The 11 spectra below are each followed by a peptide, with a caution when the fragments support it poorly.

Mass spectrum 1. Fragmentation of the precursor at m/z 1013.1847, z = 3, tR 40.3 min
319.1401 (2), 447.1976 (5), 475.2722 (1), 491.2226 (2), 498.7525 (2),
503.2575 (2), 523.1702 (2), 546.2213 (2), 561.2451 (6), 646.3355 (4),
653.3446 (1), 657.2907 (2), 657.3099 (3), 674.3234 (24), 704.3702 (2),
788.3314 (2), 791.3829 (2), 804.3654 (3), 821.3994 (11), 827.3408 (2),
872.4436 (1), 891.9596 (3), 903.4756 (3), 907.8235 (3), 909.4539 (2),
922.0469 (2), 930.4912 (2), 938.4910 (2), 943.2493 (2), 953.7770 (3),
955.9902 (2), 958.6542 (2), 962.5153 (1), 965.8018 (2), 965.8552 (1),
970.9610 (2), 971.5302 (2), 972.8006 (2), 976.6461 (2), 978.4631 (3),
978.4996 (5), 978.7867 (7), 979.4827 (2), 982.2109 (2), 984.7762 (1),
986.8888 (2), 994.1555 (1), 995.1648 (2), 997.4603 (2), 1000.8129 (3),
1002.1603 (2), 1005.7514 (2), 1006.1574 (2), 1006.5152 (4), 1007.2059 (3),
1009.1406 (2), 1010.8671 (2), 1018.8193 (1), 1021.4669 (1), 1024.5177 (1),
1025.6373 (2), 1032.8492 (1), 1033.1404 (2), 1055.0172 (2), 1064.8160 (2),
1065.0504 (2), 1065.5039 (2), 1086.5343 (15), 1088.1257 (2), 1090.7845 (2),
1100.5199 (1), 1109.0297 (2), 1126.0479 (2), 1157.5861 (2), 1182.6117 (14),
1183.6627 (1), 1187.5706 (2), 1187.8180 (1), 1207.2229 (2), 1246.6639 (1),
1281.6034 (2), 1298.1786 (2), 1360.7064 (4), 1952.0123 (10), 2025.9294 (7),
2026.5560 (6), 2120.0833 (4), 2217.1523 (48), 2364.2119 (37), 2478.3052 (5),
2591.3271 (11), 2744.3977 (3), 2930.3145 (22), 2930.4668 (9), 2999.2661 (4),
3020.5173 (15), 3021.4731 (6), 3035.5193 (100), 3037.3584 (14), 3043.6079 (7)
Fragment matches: y10 = 1086.5343; y20 = 2120.0833; y21 = 2217.1523; y22 = 2364.2119; y22++ = 1182.6117; y24 = 2591.3271; b2 = 319.1401; b3 = 447.1976; b4 = 561.2451; b5 = 674.3234; b6 = 821.3994; b17 = 1952.0123; b5-NH3 = 657.2907; b6-NH3 = 804.3654; b19-NH3++ = 1065.0504; b21-H2O++ = 1157.5861; a5 = 646.3355
Sequence: (cam)-NFQNIFPPSATLHLSNIPPSVSEDDLK
How sure: 0.35
Other contenders: other (0.65)

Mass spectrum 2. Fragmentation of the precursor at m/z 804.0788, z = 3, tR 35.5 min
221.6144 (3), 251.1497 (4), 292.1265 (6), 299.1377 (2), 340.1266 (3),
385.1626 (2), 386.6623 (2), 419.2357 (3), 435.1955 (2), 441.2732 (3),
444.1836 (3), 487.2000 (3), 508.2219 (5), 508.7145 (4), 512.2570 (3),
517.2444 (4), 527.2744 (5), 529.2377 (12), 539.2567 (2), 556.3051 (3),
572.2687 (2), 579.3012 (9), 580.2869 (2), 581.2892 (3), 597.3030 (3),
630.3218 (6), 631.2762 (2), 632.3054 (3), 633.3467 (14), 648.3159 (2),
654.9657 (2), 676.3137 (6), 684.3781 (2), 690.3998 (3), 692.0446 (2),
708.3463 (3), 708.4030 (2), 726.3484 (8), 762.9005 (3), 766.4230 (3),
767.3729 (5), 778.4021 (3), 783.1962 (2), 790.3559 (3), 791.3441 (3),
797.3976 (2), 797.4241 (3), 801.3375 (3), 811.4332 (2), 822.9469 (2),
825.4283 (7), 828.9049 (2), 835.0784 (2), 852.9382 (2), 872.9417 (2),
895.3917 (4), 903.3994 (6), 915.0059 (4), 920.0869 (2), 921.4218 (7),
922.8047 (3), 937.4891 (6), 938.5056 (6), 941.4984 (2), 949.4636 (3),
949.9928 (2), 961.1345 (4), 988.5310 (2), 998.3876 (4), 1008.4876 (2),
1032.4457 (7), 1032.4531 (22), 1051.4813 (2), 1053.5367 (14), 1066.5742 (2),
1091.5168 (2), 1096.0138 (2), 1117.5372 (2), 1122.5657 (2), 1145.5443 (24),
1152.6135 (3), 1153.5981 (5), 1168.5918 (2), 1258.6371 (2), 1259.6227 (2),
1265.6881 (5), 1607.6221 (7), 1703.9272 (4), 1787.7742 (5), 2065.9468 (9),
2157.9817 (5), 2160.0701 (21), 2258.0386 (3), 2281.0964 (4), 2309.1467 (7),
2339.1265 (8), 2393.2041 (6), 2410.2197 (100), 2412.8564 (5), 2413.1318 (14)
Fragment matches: y4 = 597.3030; y5 = 726.3484; y6 = 825.4283; y7 = 938.5056; y8 = 1053.5367; y8++ = 527.2744; y9 = 1152.6135; y10 = 1265.6881; y10++ = 633.3467; y15++ = 941.4984; y17 = 2160.0701; b2 = 251.1497; b4 = 529.2377; b5 = 676.3137; b6 = 790.3559; b8 = 1032.4531; b9 = 1145.5443; b10 = 1258.6371; y4-H2O = 579.3012; y4-NH3 = 580.2869; y5-H2O = 708.3463; b7-NH3++ = 444.1836; b8-NH3++ = 508.2219; a5 = 648.3159; parent = 2410.2197; internal IIVD = 441.2732
Sequence: HIDYFNNQIIVDLVEQQH(cam)K
How sure: 0.70
Other contenders: other (0.30)

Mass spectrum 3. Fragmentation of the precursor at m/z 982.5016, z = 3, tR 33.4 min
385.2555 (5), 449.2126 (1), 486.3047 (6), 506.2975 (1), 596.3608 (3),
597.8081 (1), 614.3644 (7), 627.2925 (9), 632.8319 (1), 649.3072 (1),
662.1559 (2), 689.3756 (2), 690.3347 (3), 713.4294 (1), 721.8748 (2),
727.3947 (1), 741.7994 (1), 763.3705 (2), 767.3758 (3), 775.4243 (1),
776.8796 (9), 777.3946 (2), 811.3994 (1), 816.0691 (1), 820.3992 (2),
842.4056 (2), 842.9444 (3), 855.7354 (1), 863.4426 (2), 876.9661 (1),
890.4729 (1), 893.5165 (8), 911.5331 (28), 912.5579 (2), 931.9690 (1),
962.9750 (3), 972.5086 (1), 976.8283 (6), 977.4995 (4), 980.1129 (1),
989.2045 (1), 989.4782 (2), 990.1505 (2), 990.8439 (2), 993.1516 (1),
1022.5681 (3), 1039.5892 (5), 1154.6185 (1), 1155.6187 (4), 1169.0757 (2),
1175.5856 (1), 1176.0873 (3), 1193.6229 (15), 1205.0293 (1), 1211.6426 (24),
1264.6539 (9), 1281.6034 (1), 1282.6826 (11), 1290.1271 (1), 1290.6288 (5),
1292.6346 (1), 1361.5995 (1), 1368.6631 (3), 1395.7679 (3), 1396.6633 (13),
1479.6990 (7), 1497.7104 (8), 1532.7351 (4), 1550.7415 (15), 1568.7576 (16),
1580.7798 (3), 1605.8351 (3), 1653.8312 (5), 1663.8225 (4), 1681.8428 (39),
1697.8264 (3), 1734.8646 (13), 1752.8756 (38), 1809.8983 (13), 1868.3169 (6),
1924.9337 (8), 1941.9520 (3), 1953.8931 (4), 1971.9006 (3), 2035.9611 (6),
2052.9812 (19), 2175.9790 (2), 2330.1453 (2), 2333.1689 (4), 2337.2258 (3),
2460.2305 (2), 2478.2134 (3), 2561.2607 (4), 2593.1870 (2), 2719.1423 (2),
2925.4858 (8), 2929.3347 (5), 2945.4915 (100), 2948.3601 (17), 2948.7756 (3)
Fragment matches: y3 = 385.2555; y4 = 486.3047; y5 = 614.3644; y6 = 713.4294; y8 = 911.5331; y9 = 1039.5892; y10 = 1154.6185; y11 = 1211.6426; y12 = 1282.6826; y13 = 1395.7679; y15++ = 775.4243; b6 = 627.2925; b12++ = 649.3072; b13 = 1396.6633; b14 = 1479.6990; b15 = 1550.7415; b16 = 1663.8225; b17 = 1734.8646; b24 = 2460.2305; b25 = 2561.2607; y5-H2O = 596.3608; y8-H2O = 893.5165; y9-NH3 = 1022.5681; y11-H2O = 1193.6229; y11-NH3++ = 597.8081; y12-H2O = 1264.6539; y12-H2O++ = 632.8319; y13-H2O++ = 689.3756; b13-NH3++ = 690.3347; b15-H2O = 1532.7351; parent-NH3+++ = 976.8283; parent = 2945.4915
Sequence: FGGEHVPNSPFQVT(-h2o)ALAGDQPTVQTPLR
How sure: 0.75
Other contenders: other (0.25)

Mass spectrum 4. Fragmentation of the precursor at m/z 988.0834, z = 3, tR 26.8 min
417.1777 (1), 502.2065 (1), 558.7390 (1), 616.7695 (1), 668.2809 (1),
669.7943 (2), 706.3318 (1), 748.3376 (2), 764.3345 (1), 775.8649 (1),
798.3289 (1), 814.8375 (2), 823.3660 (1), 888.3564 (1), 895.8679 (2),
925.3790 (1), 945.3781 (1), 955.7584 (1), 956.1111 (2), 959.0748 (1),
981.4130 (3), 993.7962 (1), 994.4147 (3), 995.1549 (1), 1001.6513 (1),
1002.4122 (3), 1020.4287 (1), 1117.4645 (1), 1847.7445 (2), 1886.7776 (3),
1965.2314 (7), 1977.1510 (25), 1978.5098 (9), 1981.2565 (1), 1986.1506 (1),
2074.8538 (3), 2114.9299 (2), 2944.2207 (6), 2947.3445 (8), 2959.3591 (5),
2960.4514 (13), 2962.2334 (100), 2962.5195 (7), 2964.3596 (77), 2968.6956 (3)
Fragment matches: y6 = 706.3318; y9 = 1020.4287; y17++ = 895.8679; y18 = 1847.7445; y21 = 2074.8538; b7 = 888.3564; b8 = 945.3781; b9 = 1002.4122; b12++ = 668.2809; y9-NH3++ = 502.2065; y11-NH3 = 1117.4645; y11-H2O++ = 558.7390; parent = 2962.2334
Sequence: SHYSSYYGGLGYGYGS(-h2o)FGGPGC(cam)GC(cam)NSIR
How sure: 0.35
Other contenders: other (0.65)

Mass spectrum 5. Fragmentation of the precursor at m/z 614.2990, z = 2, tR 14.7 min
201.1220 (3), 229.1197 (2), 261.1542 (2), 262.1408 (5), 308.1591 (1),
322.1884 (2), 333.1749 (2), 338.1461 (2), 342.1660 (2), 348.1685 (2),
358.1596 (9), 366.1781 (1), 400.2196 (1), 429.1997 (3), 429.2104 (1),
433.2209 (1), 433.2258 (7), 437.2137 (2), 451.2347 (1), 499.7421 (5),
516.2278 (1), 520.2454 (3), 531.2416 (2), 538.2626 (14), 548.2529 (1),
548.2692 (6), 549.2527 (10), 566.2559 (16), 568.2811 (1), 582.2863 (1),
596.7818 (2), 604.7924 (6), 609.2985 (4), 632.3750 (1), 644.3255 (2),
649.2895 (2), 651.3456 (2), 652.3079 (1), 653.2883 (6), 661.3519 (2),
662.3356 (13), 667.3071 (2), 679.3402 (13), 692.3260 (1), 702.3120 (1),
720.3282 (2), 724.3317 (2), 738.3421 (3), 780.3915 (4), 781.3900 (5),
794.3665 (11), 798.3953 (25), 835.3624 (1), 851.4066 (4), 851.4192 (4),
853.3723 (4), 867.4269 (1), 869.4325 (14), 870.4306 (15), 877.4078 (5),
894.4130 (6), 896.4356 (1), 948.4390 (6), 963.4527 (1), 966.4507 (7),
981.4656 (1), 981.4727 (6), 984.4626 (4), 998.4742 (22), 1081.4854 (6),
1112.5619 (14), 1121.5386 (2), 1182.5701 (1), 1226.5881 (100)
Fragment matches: y2 = 262.1408; y3 = 333.1749; y5 = 549.2527; y6 = 662.3356; y8 = 870.4306; y10 = 1112.5619; b2 = 229.1197; b3 = 358.1596; b4 = 429.1997; b5 = 566.2559; b6 = 679.3402; b7 = 794.3665; b9 = 966.4507; b10 = 1081.4854; y5-H2O = 531.2416; y6-H2O = 644.3255; y7-H2O = 781.3900; y9-H2O = 981.4656; y10-NH3++ = 548.2692; b5-H2O = 548.2529; b8-H2O = 877.4078; b9-H2O = 948.4390; a2 = 201.1220; a5 = 538.2626; a6 = 651.3456; internal AHI = 322.1884; internal EAH = 338.1461; internal HID = 366.1781; internal AHID = 437.2137
Sequence: DLEAHIDTAN(deam)K
How sure: 0.99

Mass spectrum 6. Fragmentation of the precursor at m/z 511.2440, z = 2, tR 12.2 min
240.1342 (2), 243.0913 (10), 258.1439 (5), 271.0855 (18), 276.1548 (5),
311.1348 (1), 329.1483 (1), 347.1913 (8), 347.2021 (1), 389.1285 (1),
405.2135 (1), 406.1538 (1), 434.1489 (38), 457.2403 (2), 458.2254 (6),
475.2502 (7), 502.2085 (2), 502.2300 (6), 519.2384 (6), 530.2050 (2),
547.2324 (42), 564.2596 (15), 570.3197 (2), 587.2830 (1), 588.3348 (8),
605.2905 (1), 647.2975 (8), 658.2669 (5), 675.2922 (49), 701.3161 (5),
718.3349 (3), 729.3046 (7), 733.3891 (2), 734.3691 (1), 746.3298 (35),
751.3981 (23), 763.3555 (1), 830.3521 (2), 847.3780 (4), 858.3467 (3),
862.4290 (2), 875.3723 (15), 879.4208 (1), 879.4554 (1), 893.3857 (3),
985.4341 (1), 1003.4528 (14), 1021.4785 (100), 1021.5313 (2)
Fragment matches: none
Sequence: none found

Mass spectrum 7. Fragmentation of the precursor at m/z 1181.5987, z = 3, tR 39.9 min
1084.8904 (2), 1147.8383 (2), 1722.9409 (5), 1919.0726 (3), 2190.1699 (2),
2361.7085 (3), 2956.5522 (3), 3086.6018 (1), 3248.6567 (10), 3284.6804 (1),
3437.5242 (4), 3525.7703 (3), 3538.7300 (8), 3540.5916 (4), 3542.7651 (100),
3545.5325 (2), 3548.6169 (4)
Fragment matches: none
Sequence: no peptide assigned

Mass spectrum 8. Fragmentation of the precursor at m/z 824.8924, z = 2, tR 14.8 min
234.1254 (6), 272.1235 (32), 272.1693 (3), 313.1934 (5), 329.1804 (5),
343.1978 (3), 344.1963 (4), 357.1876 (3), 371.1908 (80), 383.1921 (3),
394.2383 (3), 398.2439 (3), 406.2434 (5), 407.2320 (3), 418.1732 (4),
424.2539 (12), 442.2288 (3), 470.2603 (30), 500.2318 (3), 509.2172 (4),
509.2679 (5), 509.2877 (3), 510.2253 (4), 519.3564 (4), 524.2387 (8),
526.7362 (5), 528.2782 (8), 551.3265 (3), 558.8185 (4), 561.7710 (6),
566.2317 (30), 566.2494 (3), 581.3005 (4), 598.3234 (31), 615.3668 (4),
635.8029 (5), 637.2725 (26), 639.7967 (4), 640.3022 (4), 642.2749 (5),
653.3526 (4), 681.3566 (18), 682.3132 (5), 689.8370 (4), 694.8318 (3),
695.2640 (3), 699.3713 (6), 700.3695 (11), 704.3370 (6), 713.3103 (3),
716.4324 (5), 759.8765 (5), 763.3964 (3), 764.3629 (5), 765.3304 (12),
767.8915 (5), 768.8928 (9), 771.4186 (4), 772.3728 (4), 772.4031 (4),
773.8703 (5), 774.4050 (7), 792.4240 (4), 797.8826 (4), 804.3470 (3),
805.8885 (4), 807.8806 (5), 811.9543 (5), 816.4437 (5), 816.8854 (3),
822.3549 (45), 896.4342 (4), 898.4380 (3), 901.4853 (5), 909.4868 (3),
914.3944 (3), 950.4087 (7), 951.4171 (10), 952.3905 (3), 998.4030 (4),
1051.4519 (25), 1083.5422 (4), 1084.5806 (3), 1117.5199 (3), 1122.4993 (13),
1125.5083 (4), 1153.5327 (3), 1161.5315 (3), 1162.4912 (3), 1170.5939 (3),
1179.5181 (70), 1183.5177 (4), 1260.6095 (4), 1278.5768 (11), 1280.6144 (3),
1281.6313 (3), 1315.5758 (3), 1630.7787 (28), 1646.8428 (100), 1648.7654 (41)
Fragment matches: y4 = 509.2172; y5 = 566.2317; y6 = 637.2725; y7 = 765.3304; y8 = 822.3549; y9 = 950.4087; y10 = 1051.4519; y11 = 1122.4993; y12 = 1179.5181; y13 = 1278.5768; y13++ = 639.7967; b2 = 272.1235; b3 = 371.1908; b4 = 470.2603; b6 = 598.3234; b7 = 699.3713; b11 = 1083.5422; y8-H2O = 804.3470; y12-NH3 = 1162.4912; b5-H2O = 509.2679; b7-H2O = 681.3566; a3 = 343.1978; parent = 1648.7654; internal VGAT = 329.1804; y13++ isotope = 640.3022
Sequence: (cam)-VDVVGATQGQAGSC(cam)SR
How sure: 0.70
Other contenders: other (0.30)

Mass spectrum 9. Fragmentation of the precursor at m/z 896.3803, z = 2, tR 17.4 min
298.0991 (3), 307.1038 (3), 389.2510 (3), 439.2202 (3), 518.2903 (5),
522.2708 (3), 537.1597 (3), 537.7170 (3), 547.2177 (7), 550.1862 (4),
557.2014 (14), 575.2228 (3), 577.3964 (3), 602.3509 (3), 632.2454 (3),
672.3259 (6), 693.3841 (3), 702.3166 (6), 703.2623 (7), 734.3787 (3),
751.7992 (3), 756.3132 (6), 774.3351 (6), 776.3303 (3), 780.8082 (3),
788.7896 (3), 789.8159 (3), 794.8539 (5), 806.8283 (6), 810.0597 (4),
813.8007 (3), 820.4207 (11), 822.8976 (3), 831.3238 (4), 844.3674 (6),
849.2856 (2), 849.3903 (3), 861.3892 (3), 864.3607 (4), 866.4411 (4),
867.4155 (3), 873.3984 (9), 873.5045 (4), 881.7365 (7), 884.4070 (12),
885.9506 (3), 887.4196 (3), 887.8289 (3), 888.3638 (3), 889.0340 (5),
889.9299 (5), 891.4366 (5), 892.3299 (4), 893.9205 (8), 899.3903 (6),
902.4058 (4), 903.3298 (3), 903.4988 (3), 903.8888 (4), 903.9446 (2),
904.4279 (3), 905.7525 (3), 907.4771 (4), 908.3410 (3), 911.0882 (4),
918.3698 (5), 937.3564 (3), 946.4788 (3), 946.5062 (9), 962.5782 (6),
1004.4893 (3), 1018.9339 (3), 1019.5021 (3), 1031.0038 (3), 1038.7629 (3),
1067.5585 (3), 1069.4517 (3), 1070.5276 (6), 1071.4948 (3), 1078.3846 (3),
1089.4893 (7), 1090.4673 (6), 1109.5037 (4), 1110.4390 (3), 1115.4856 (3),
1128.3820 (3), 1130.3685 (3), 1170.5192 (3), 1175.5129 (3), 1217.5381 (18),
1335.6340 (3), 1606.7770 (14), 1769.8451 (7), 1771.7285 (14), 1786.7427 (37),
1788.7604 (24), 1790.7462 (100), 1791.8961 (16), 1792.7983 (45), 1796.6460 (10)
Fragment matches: y3 = 389.2510; y4 = 518.2903; y7 = 820.4207; y10 = 1089.4893; y11 = 1217.5381; y12++ = 702.3166; y14++ = 774.3351; b6 = 703.2623; b5-H2O = 557.2014; b11-H2O = 1128.3820
Sequence: DEGSWQD(-h2o)GDSSQEITR
How sure: 0.20
Other contenders: DEGSWQDGD(-h2o)SSQEITR (0.20); other (0.60)
Same sequence; the site is what is uncertain.

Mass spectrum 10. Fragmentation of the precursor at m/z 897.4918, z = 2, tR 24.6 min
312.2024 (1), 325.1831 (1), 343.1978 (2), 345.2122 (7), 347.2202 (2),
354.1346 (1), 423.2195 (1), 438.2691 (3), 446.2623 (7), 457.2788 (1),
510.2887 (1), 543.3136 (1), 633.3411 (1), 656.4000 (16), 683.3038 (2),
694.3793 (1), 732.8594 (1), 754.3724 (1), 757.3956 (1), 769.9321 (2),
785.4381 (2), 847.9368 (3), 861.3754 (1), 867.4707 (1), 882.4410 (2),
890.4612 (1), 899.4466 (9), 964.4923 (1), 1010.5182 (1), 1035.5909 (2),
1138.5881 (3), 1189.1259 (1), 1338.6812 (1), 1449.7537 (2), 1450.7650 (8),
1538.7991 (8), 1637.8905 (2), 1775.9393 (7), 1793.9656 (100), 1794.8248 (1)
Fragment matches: y3 = 345.2122; y4 = 446.2623; y6 = 656.4000; y7 = 785.4381; y9 = 1035.5909; y12 = 1338.6812; y14 = 1538.7991; y15 = 1637.8905; b3 = 343.1978; b5 = 543.3136; b10 = 1138.5881; b13 = 1449.7537; b3-H2O = 325.1831; b4-H2O = 438.2691; parent = 1793.9656; internal PITPT = 510.2887
Sequence: (cam)-VVSISSEHLEPITPTK
How sure: 0.70
Other contenders: other (0.30)

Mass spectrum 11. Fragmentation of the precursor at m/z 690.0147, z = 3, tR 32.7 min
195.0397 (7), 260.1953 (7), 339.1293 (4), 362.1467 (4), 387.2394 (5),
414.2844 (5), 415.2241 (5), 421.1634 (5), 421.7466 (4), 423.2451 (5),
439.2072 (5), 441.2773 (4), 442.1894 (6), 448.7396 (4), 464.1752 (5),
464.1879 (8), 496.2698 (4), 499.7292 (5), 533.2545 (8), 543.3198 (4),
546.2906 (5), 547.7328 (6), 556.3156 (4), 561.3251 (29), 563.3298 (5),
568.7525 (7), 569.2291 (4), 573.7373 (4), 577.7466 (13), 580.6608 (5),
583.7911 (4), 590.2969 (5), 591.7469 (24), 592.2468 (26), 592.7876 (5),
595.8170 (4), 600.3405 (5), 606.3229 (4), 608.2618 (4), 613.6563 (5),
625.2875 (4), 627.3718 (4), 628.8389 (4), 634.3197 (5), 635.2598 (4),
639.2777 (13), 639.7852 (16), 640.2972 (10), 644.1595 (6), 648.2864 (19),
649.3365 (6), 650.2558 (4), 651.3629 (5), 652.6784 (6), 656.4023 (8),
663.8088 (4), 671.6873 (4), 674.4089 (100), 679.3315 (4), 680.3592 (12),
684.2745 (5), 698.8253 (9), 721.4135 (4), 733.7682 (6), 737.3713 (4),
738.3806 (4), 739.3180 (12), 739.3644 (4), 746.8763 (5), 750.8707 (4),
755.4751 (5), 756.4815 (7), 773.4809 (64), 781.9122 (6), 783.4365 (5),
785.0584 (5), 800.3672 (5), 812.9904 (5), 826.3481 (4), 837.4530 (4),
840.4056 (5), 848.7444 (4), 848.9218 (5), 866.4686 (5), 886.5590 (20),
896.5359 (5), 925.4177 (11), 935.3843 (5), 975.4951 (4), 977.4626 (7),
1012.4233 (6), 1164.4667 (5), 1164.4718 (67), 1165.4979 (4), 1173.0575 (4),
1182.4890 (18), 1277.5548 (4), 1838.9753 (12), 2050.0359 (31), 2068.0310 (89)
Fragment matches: y2 = 260.1953; y5 = 561.3251; y6 = 674.4089; y7 = 773.4809; y7++ = 387.2394; y8 = 886.5590; y17 = 1838.9753; y17+++ = 613.6563; b4 = 464.1879; b6 = 739.3180; b7 = 826.3481; b8++ = 442.1894; b9 = 1012.4233; b11 = 1182.4890; b11++ = 591.7469; b12++ = 648.2864; y5-H2O = 543.3198; y6-H2O = 656.4023; y7-H2O = 755.4751; b11-H2O = 1164.4718; b12-H2O = 1277.5548; b12-H2O++ = 639.2777; b12-NH3++ = 639.7852; parent = 2068.0310; b11++ isotope = 592.2468
Sequence: DNPHFQSGET(-h2o)SIVISDVLK
How sure: 0.50
Other contenders: DNPHFQSGETS(-h2o)IVISDVLK (0.35); other (0.15)
Same sequence; the site is what is uncertain.

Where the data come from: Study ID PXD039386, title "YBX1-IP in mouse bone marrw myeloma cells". Derived from Mus musculus. Cell lysis, YBX1 immunoprecipitation, SDS-PAGE, in-gel reduction (DTT), alkylation (iodoacetamide) and trypsin digestion, peptide extraction with acetonitrile/formic acid; LC-MS/MS on Q Exactive HF. The protease here was trypsin. Measured on Q Exactive HF (CID).